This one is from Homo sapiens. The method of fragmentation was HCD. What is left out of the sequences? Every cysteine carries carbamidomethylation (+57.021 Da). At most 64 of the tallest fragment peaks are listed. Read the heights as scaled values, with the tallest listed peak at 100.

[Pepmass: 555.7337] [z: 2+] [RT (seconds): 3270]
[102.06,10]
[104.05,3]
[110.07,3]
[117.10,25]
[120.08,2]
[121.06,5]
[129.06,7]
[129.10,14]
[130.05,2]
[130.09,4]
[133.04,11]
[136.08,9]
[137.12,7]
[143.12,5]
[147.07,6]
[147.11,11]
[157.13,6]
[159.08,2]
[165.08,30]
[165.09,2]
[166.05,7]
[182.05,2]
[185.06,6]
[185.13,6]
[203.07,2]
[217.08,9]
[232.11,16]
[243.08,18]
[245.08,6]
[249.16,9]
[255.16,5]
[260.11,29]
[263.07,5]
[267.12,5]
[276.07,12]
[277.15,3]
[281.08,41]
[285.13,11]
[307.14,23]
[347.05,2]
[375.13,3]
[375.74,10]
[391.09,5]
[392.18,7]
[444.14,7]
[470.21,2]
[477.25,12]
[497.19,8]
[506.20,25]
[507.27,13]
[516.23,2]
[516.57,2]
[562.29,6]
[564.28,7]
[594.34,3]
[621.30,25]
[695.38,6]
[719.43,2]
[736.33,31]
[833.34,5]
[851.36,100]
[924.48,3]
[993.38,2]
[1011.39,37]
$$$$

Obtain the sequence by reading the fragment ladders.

The neutral mass calculated from the precursor m/z 555.7337 and charge 2+ is 1109.453 Da.

Beginning at water plus a proton (19.018), read the y ions from the C-terminus:
y1 147.11: +128.09 = K
y2 307.14: +160.03 = C(+57.02)
y4 477.25: +170.11 = a gap (could be A + V, or G + L/I, in either order)
y5 564.28: +87.03 = S
y6 621.30: +57.02 = G
y7 736.33: +115.03 = tentatively D
y8 851.36: +115.03 = D
y9 1011.39: +160.03 = C(+57.02)
Last y ion to MH+: 99.07 = V

The b series goes from the N-terminus, and its starting value is a proton (1.007):
b2 260.11: +259.10 = a gap (could be C(+57.02) + V, or M + Q, in either order)
b3 375.13: +115.02 = D

That gives VCD(115.03 Da)GS(170.11 Da)CK; these steps do not settle the rest.

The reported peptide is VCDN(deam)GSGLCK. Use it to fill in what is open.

N(deam) accounts for the 115.03 gap (calc. 115.027).
GL accounts for the 170.11 gap (calc. 170.106).
Its calculated mass is 1109.448 Da, and the precursor gives 1109.453.

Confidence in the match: secure
Peak identities: 851.36 is y8 | 1011.39 is y9 | 736.33 is y7 | 260.11 is b2 | 621.30 is y6 | 506.20 is y9^2 | 307.14 is y2 | 232.11 is a2 | 129.10 is y1-H2O | 276.07 is int. CD | 477.25 is y4 | 147.11 is y1 | 133.04 is Imm-C(cam) | 497.19 is y9-H2O^2 | 564.28 is y5 | 391.09 is int. CDN(deam) | 833.34 is y8-H2O | 130.09 is y1-NH3 | 375.13 is b3 | 993.38 is y9-H2O